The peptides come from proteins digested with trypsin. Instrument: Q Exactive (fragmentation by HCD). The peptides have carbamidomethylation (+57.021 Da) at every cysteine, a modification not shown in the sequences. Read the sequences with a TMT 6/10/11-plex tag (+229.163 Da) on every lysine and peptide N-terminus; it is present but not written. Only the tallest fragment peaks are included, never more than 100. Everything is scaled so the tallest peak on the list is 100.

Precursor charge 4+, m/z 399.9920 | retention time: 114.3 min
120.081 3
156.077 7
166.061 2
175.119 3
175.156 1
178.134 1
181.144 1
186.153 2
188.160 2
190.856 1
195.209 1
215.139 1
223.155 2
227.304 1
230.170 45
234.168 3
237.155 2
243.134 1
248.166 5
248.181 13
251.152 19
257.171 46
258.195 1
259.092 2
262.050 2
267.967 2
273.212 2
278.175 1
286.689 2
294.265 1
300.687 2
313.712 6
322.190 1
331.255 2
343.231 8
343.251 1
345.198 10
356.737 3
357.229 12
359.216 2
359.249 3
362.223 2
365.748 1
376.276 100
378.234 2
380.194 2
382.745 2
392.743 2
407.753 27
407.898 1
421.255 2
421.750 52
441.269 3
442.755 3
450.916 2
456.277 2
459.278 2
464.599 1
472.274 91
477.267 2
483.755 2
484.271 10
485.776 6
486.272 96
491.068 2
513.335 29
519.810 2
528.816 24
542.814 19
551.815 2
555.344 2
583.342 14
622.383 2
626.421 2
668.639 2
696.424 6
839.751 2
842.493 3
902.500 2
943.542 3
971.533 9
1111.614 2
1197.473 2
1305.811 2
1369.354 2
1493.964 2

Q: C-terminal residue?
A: Lysine (K).

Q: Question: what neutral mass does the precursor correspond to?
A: The calculation (m/z − 1.00728) × 4 returns 1595.939 Da.

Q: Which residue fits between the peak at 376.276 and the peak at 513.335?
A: The gap equals 137.059 and corresponds to histidine (H), which has a residue mass of 137.059.

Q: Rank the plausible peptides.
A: DRVLEELHK [very strong, 99%]

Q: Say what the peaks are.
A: 215.139 int(LE-CO); 230.170 intact tag; 243.134 int(LE); 251.152 b2++; 257.171 y2++; 259.092 int(EE); 300.687 b3++; 313.712 y3++; 345.198 b1; 357.229 b4++; 359.249 y1-NH3; 376.276 y1; 378.234 y4++; 380.194 int(ELH); 407.898 b8+++; 421.750 b5++; 442.755 y5++; 477.267 b6-H2O++; 484.271 b2-NH3; 486.272 b6++; 513.335 y2; 542.814 b7++; 583.342 b3-NH3; 626.421 y3; 696.424 b4-NH3; 842.493 b5; 943.542 a6; 971.533 b6

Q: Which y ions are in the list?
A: y1, y2, y3, y4 and y5.